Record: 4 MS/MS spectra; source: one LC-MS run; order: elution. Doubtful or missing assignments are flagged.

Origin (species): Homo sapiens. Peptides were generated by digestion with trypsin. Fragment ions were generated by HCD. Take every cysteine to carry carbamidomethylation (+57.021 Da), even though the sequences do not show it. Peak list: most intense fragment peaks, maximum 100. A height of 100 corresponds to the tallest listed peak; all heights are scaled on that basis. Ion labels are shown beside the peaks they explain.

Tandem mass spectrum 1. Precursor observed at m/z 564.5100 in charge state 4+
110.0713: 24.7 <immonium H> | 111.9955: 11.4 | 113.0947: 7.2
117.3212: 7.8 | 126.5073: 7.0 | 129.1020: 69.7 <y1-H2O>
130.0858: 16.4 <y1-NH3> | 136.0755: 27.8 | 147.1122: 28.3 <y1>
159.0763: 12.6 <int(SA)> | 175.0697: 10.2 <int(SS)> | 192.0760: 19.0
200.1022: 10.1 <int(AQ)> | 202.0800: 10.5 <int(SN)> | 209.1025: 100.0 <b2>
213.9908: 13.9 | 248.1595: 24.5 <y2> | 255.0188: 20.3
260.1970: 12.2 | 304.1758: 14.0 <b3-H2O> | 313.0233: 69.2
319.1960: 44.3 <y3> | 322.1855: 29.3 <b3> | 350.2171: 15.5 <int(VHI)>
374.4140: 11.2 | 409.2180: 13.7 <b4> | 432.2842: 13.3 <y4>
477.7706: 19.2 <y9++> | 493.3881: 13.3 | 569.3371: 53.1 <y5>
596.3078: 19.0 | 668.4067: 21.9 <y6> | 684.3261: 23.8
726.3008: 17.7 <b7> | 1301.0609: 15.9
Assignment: AHLSSDDSNSN(deam)GDSAQVHIATK (0.50) / AHLSSDDSNSNGDSAQVHIATK isolated at M+1 (0.40) / AHLSSDDSN(deam)SNGDSAQVHIATK (0.10)
Precursor neutral mass: 2254.011 Da

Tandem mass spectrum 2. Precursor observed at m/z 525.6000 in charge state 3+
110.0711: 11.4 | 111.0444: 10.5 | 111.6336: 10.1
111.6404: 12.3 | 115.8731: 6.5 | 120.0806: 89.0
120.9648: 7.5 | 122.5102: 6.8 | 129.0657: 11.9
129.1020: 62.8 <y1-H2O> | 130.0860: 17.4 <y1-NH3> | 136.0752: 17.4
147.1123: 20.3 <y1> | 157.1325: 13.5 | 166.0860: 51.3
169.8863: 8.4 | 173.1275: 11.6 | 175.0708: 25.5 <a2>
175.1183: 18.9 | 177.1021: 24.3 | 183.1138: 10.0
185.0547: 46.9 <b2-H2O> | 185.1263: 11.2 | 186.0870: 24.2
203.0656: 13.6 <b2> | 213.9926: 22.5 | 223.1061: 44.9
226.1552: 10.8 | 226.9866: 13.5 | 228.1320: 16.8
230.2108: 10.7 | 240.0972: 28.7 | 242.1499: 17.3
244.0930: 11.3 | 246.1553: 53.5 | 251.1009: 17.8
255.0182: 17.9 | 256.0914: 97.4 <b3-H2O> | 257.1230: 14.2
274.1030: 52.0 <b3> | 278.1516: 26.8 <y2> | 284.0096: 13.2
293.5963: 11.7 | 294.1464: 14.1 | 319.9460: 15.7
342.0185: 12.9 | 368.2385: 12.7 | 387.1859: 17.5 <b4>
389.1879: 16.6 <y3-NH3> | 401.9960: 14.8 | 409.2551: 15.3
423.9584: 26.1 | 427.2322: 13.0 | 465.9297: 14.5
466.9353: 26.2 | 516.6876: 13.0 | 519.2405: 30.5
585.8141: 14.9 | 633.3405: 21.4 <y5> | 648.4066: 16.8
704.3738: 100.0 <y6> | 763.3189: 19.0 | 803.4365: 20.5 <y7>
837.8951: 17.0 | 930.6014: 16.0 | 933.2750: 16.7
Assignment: DSAIQQ(deam)QVANLQMK (0.30) / DSAIQ(deam)QQVANLQMK (0.25) / DSAIQQQVANLQMK isolated at M+1 (0.20) / DSAIQQQ(deam)VANLQMK (0.20)
Precursor neutral mass: 1573.778 Da

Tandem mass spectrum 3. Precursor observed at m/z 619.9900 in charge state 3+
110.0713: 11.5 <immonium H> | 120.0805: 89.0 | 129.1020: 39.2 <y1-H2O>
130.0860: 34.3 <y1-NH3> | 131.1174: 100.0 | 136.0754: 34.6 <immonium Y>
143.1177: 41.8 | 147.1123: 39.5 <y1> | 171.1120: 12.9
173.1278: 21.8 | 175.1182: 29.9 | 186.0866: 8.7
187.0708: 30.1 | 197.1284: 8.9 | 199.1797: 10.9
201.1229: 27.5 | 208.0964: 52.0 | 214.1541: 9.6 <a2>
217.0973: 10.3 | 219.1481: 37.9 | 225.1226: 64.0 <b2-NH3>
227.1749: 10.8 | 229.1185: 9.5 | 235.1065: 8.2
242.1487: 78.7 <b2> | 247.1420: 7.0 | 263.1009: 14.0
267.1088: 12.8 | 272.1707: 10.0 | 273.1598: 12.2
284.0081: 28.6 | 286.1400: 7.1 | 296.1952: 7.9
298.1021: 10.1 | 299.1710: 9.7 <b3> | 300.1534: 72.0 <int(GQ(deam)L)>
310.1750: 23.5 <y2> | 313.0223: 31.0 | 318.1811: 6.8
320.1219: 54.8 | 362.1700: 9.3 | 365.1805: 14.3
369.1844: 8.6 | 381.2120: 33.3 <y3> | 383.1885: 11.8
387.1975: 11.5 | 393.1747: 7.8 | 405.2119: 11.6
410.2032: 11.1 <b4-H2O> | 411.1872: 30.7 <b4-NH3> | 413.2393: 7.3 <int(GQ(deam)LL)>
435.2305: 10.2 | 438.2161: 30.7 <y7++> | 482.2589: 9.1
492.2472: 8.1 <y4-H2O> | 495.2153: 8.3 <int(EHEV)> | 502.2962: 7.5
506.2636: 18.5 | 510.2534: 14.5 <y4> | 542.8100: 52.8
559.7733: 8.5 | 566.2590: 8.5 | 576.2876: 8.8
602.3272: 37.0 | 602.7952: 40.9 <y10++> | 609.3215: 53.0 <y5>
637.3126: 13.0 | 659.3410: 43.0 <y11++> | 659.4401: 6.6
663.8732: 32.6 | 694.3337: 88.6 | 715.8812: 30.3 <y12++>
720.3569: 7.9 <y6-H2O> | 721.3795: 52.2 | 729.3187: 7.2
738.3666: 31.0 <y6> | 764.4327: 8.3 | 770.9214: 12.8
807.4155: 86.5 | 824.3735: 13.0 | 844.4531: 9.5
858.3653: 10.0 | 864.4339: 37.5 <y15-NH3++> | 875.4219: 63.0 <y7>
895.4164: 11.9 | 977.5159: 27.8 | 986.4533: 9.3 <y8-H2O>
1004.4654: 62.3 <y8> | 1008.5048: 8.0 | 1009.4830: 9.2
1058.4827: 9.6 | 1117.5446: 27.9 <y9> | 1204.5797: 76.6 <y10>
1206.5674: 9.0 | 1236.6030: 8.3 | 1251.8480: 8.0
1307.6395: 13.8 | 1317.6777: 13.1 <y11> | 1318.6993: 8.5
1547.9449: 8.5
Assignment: LQGQ(deam)LLSIEHEVEAYK (0.95)
Explained intensity: 43%; Precursor neutral mass: 1856.948 Da

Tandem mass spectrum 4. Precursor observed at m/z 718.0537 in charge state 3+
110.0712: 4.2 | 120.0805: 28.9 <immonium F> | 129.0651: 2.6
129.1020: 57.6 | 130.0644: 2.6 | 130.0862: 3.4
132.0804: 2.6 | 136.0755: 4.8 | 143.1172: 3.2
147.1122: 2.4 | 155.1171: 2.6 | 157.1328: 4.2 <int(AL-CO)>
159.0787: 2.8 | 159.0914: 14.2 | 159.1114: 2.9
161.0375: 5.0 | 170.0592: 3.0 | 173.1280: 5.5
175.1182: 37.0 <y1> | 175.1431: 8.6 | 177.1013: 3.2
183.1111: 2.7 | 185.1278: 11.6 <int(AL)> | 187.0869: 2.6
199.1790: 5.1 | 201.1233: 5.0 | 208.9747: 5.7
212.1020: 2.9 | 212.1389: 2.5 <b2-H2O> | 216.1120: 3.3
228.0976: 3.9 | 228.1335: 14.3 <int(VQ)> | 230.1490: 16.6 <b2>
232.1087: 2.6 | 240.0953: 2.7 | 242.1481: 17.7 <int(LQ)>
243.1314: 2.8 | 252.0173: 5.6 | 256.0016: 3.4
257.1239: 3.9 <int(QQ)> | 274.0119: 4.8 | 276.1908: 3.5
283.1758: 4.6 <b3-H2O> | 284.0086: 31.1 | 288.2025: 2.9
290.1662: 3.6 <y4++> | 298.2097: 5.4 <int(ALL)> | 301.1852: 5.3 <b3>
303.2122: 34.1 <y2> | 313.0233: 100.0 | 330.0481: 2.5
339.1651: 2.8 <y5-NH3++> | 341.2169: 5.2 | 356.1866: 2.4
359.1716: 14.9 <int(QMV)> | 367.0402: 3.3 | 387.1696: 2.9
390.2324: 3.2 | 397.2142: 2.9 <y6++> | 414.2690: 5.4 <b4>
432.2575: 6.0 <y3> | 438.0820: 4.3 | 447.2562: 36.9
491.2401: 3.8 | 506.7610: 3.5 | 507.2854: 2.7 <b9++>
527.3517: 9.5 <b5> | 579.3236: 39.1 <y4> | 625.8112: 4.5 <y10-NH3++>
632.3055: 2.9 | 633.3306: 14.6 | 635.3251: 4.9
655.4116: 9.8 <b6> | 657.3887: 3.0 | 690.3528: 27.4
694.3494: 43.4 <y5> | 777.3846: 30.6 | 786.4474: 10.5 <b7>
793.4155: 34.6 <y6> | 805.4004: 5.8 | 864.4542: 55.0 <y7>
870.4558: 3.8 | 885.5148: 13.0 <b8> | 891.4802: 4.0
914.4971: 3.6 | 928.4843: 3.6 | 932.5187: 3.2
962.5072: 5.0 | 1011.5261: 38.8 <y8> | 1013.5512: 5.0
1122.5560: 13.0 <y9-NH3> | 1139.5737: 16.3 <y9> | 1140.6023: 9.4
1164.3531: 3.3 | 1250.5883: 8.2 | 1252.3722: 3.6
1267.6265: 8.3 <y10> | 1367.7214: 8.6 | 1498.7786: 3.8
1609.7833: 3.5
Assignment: TKALLQMVQQFAVDFEKR (0.99)
Explained intensity: 49%; Precursor neutral mass: 2151.139 Da